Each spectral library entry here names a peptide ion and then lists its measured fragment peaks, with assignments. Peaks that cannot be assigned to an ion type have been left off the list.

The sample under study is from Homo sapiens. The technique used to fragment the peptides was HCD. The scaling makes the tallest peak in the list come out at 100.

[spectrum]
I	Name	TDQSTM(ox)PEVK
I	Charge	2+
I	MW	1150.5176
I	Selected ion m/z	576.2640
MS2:
129.102   8 "y1-H2O"
130.086   5 "y1-NH3"
147.113   12 "y1"
189.087   30 "a2"
199.072   4 "b2-H2O"
217.081   42 "b2"
227.101   7 "internal PE"
244.092   6 "internal DQ"
246.181   32 "y2"
326.170   7 "internal PEV"
345.140   9 "b3"
459.222   53 "y8-H2O²⁺"
472.273   100 "y4"
619.310   22 "y5"
680.254   7 "b6"
720.357   51 "y6"
807.383   94 "y7"
871.445   19 "y8-CH4SO"
918.427   38 "y8-NH3"
935.453   12 "y8"
1050.475   7 "y9"
How sure: near certain

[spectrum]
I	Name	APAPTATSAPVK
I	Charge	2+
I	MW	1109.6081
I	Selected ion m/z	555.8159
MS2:
129.103   4 "y1-H2O"
130.087   4 "y1-NH3"
141.103   39 "a2"
147.114   9 "y1"
169.098   75 "b2"
169.135   2 "internal PV-CO"
171.114   6 "internal PT-CO"
181.098   3 "internal PT-H2O"
197.130   1 "internal PV"
199.109   8 "internal PT"
212.141   3 "a3"
222.125   4 "b3-H2O"
240.136   29 "b3"
246.183   2 "y2"
252.136   3 "internal APT-H2O"
270.146   3 "internal APT"
325.226   2 "y3-H2O"
337.190   2 "b4"
341.184   2 "internal APTA"
343.237   21 "y3"
371.195   2 "internal PTAT"
378.719   4 "y8-H2O²⁺"
414.276   5 "y4"
427.247   6 "y9-H2O²⁺"
436.251   81 "y9²⁺"
462.765   2 "y10-H2O²⁺"
471.770   8 "y10²⁺"
501.309   6 "y5"
520.296   13 "y11²⁺"
529.267   5 "internal PTATSA"
546.812   2 "precursor-H2O²⁺"
602.355   13 "y6"
673.393   25 "y7"
679.344   2 "b8-H2O"
697.360   2 "b8"
750.385   2 "b9-H2O"
756.425   2 "y8-H2O"
768.391   3 "b9"
774.440   28 "y8"
853.489   4 "y9-H2O"
871.495   100 "y9"
924.523   2 "y10-H2O"
942.532   45 "y10"
1039.590   4 "y11"
How sure: near certain

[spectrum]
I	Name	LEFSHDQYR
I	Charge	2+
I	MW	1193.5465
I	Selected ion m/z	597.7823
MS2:
110.072   14 "H immonium"
120.081   29 "F immonium"
136.076   2 "Y immonium"
158.093   2 "y1-NH3"
175.119   14 "y1"
207.113   3 "internal FS-CO"
215.140   72 "a2"
225.098   6 "internal SH"
235.108   6 "internal FS"
243.134   80 "b2"
249.124   14 "internal EF-CO"
253.095   3 "internal HD"
259.110   2 "internal EF-H2O"
277.119   3 "internal EF"
338.182   8 "y2"
340.126   3 "internal SHD"
354.154   2 "internal FSH-H2O"
359.668   41 "y5²⁺"
372.168   3 "internal FSH"
381.153   2 "internal HDQ"
390.202   8 "b3"
394.178   3 "y6-H2O²⁺"
403.184   40 "y6²⁺"
448.231   2 "y3-H2O"
449.215   3 "y3-NH3"
466.242   33 "y3"
467.714   8 "y7-H2O²⁺"
468.210   7 "y7-NH3²⁺"
476.719   100 "y7²⁺"
487.197   3 "internal FSHD"
532.235   35 "y8-H2O²⁺"
541.240   37 "y8²⁺"
581.270   56 "y4"
586.298   7 "a5"
588.779   10 "precursor-H2O²⁺"
589.277   11 "precursor-H2O²⁺+i"
614.295   3 "b5"
718.329   55 "y5"
729.319   7 "b6"
787.356   3 "y6-H2O"
805.360   82 "y6"
934.419   6 "y7-H2O"
935.404   6 "y7-NH3"
952.429   100 "y7"
1081.477   15 "y8"
How sure: near certain